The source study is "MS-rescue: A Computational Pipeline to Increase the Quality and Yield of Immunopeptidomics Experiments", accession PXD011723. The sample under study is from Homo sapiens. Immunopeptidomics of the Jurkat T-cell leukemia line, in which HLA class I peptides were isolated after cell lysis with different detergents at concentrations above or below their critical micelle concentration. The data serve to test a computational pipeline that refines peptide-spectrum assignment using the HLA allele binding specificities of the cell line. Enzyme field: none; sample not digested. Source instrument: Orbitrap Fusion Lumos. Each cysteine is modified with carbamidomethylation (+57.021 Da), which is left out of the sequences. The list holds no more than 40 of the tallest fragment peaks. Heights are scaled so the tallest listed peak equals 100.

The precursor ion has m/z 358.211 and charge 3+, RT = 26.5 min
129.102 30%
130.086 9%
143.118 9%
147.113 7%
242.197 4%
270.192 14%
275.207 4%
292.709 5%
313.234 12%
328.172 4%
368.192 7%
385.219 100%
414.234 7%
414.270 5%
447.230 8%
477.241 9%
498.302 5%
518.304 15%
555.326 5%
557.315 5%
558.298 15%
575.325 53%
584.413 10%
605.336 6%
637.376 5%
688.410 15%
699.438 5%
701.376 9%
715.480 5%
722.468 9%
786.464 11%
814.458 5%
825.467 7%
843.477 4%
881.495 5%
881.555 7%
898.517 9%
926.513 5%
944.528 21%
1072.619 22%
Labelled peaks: 147.11 (y1 +K) | 518.30 (y4 +NRT) | 575.33 (y5 +G) | 688.41 (y6 +L) | 270.19 (b2 +RL) | 385.22 (b3 +D) | 498.30 (b4 +L) | 555.33 (b5 +G) | 825.47 (b7 +NR) | 926.51 (b8 +T) | 129.10 (y1-H2O) | 130.09 (y1-NH3) | 557.32 (y5-H2O) | 558.30 (y5-NH3) | 898.52 (y8-H2O) | 368.19 (b3-NH3) | 242.20 (a2) | 1072.62 (prec) | 328.17 (internal GNR)
Best candidate: RLDLGNRTK
Probability correct: 99%
Calculated monoisotopic mass: 1071.6149 Da | Share of listed intensity explained: 67% | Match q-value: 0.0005